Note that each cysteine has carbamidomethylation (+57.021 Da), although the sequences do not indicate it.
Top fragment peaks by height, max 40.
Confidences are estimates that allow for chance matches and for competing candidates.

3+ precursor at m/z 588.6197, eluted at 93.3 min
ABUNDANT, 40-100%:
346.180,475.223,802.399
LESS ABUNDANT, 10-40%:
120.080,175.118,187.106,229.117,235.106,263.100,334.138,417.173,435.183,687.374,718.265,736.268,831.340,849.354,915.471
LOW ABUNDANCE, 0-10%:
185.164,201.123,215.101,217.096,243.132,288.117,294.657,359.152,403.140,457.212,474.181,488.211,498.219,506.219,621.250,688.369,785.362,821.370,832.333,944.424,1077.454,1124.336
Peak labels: 175.118 = y1; 346.180 = y3; 475.223 = y4; 294.657 = y5++; 687.374 = y6; 802.399 = y7; 915.471 = y8; 263.100 = b2; 334.138 = b3; 435.183 = b4; 506.219 = b5; 621.250 = b6; 736.268 = b7; 849.354 = b8; 1077.454 = b10; 457.212 = y4-H2O; 785.362 = y7-NH3; 417.173 = b4-H2O; 488.211 = b5-H2O; 718.265 = b7-H2O; 831.340 = b8-H2O; 944.424 = b9-H2O; 235.106 = a2; 187.106 = internal DV-CO; 201.123 = internal DL-CO; 215.101 = internal DV; 229.117 = internal DL; 243.132 = internal IE; 288.117 = internal DAT; 359.152 = internal DATA; 403.140 = internal TADD; 120.080 = immonium F
Potential peptides: {"FDATADDLIDVIEGNR": "99%"}
Theoretical neutral mass: 1762.8374 Da
Cleavages seen: 13 of 15
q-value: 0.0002
Precursor neutral mass: 1762.837 Da
Order taken from the database: F1-D2, G14-N15

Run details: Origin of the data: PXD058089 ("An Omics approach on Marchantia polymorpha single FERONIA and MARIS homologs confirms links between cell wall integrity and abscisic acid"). organism=Marchantia polymorpha. Experimental condition: run type: fraction series; material: thallus with rhizoids; pooled conditions: Tak-1, Tak-2, Mpfer-1, Mpmri-1; extract: strong cation exchange fractionation; fraction: SCX fraction 6. Proteins were proteolysed with trypsin. Spectra were acquired by HCD fragmentation; the instrument was Q Exactive Plus.